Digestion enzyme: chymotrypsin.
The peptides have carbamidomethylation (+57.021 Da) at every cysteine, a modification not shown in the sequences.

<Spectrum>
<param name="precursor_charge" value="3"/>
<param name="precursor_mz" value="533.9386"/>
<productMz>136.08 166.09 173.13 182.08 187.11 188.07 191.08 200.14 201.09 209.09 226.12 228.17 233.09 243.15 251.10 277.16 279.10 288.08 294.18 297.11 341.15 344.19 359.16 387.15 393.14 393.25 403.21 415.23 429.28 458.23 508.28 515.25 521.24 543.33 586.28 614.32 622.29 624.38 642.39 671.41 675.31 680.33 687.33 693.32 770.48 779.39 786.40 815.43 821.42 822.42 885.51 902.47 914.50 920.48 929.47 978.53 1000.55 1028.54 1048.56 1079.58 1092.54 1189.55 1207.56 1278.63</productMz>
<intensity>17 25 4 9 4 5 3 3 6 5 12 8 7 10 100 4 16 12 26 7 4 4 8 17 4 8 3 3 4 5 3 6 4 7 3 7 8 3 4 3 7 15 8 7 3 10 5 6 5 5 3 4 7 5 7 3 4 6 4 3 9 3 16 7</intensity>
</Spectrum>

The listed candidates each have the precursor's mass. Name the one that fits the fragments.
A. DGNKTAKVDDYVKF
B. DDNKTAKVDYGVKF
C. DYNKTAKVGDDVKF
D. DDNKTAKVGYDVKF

Best fit: C

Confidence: high
Annotated peaks: immonium Y at 136.08, y1 at 166.09, internal AK at 200.14, internal KV at 228.17, internal NK at 243.15, a2 at 251.10, y2-NH3 at 277.16, b2 at 279.10, internal GDD at 288.08, y2 at 294.18, internal NKT at 344.19, internal VGDD at 387.15, b3 at 393.14, y3 at 393.25, internal NKTA at 415.23, internal KTAK at 429.28, internal DDVK at 458.23, y4 at 508.28, b4 at 521.24, b5 at 622.29, b6-H2O at 675.31, y6 at 680.33, b6 at 693.32, y7 at 779.39, b7 at 821.42, b7 isotope at 822.42, b8-H2O at 902.47, b8 at 920.48, y9 at 978.53, y10 at 1079.58, b10 at 1092.54, b11-H2O at 1189.55, b11 at 1207.56